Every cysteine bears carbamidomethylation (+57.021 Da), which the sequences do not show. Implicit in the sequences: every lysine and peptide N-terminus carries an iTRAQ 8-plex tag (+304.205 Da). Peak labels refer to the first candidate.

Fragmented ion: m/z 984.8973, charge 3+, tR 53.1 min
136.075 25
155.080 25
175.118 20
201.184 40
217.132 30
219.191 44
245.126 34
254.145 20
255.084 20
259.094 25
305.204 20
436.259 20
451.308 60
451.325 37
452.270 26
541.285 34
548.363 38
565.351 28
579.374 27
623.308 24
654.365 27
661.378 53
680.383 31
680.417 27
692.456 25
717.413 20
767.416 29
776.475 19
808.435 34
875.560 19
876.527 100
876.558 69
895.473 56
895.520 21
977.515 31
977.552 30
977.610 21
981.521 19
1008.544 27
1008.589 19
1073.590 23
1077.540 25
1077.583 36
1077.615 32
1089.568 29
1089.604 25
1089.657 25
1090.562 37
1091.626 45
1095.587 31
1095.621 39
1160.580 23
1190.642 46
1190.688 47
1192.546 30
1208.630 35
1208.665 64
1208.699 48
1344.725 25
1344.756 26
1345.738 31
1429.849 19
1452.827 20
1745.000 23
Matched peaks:
- 451.325: y1
- 579.374: y2
- 680.383: b3
- 692.456: y3
- 876.558: y5
- 895.473: b5
- 977.610: y6
- 1008.589: b6
- 1077.583: b7-H2O
- 1077.615: y18-H2O++
- 1091.626: y7
- 1095.587: b7
- 1190.688: b8-H2O
- 1208.699: b8
- 1429.849: y11
- 1452.827: b10
- 1745.000: y14
Best match: FLDTNISIPFAGPALNTPSLQK
Assignment confidence: firm
Modifications: only the fixed ones; Calculated mass: 2951.6582 Da; Precursor error: +4.0 ppm; Share of listed intensity explained: 29%; Cleavages seen: 13 of 21; Stretches of unproven order: F1-D3, T4-N5, P9-F10, G12-L15, P18-S19

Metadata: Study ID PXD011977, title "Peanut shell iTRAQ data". The biological material was derived from Arachis hypogaea. Recorded for this sample: run type: fraction series; material: shell; extract: high-pH reversed-phase peptide fraction; itraq channels: mixed treatment conditions. Protease used: trypsin. MS instrument: TripleTOF 5600.